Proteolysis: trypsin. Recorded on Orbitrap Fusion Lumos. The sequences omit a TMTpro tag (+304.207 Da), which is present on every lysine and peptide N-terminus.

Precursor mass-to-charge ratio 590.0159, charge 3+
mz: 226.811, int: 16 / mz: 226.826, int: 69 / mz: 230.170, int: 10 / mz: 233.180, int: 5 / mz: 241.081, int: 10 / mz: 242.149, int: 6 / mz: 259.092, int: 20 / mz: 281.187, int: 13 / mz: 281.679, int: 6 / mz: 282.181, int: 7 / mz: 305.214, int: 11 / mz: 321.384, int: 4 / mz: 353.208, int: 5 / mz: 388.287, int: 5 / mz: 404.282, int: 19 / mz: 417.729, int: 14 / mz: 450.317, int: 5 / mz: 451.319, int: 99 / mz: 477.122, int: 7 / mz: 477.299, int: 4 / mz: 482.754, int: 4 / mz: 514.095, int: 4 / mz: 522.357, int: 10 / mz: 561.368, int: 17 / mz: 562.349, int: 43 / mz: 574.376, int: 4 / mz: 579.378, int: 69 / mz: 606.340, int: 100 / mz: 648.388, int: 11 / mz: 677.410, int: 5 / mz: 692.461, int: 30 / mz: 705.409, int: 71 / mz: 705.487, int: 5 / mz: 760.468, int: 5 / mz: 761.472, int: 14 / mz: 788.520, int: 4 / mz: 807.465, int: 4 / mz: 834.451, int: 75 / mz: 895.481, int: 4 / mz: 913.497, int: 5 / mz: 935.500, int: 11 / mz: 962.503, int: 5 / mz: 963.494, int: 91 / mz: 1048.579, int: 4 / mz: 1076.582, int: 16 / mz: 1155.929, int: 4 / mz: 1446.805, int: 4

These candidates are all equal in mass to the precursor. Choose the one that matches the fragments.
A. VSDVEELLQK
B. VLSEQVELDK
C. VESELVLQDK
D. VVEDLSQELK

The answer is A.

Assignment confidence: 99%
Annotated peaks: {"y1": 451.319, "y2": 579.378, "y3": 692.461, "b1": 404.282, "b3": 606.340, "b4": 705.409, "b5": 834.451, "b6": 963.494, "b7": 1076.582, "y2-H2O": 561.368, "y2-NH3": 562.349, "y2-NH3(2+)": 281.679, "y4-NH3": 788.520, "a4": 677.410, "a6": 935.500, "a7": 1048.579, "internal EE-H2O": 241.081, "internal LQ": 242.149, "internal EE": 259.092, "intact tag": 305.214}